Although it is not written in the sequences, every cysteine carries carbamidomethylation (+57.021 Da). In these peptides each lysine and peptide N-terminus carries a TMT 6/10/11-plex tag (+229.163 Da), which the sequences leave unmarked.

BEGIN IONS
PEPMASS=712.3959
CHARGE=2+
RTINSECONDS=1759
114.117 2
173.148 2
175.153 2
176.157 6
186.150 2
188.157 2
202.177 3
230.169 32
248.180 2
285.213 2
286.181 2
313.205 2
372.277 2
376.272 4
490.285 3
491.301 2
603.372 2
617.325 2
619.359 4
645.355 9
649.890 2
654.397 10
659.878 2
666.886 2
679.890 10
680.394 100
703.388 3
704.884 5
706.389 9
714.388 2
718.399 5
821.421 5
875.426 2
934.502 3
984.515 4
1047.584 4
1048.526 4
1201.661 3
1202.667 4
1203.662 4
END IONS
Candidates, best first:
1) M(+15.99)LLDSGADK [0.99]
Modifications: oxidation on M1 | Calculated mass: 1422.7794 Da | Precursor error: -1.5 ppm | Cleavages seen: 7 of 8 | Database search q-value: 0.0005 | Precursor neutral mass: 1422.777 Da | Order taken from the database: G6-A7
Assignments: 376.272: y1, 491.301: y2, 619.359: y4, 706.389: y5, 821.421: y6, 934.502: y7, 1047.584: y8, 490.285: b2, 603.372: b3, 718.399: b4, 1048.526: b8, 654.397: b4-CH4SO, 984.515: b8-CH4SO, 680.394: p-CH4SO 2+, 703.388: p-H2O 2+, 230.169: tag ion

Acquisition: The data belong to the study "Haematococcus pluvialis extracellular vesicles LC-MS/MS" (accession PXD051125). Experimental condition: organism: Haematococcus pluvialis; material: extracellular vesicles from culture medium; treatment: high light (350 µmol/m2/s) and sodium acetate (45 mM) stress; extract: exosome protein extraction kit, tryptic peptides; method: TMT labelling, HPLC fractionation, LC-MS/MS. Proteolysis: trypsin.